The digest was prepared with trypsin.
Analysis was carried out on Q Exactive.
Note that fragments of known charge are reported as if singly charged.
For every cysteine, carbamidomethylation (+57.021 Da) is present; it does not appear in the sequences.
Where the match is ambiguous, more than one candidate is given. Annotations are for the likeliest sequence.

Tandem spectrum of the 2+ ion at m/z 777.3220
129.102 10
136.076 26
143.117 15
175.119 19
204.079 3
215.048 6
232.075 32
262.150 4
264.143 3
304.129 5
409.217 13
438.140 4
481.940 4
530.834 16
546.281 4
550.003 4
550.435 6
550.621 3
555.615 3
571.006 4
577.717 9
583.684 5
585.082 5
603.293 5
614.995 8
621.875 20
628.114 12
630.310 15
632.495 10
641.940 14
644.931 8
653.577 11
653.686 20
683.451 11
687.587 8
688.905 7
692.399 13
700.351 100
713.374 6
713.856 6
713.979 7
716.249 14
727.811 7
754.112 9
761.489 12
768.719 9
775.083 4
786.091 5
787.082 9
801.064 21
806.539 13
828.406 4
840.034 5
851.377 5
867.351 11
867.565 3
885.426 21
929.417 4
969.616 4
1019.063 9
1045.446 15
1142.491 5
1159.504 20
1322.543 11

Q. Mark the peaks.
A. {"136.076": "Imm-Y", "175.119": "y1", "204.079": "a2", "232.075": "b2", "262.150": "y2", "409.217": "y3", "438.140": "internal CYN", "546.281": "y4", "603.293": "y5", "700.351": "y6", "828.406": "y7", "885.426": "y8", "1045.446": "y9", "1142.491": "y10-NH3", "1159.504": "y10"}

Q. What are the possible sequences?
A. ACYNCGQPGHFSR (confident)

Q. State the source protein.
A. Universal minicircle sequence binding protein (UMSBP), putative (Tb10.70.0820, Q38B00), residues 72 to 84.